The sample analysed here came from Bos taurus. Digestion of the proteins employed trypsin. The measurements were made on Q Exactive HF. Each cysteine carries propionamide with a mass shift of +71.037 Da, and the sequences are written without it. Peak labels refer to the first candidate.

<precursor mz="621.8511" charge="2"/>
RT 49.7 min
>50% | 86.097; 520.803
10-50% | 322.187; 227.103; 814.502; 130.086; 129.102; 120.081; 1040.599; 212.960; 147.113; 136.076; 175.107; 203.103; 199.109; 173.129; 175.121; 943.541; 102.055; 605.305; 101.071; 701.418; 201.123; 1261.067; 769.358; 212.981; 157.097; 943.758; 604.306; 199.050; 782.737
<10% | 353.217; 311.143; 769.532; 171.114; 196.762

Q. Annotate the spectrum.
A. 147.113: y1, 701.418: y6, 814.502: y7, 943.541: y8, 1040.599: y9, 520.803: y9²⁺, 203.103: b2, 129.102: y1-H2O, 130.086: y1-NH3, 175.107: a2, 171.114: internal TP-CO, 199.109: internal TP, 227.103: internal PE, 86.097: imm. L/I, 101.071: imm. Q, 102.055: imm. E

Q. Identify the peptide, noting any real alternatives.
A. TTPELEIALQK
Confidence: 0.99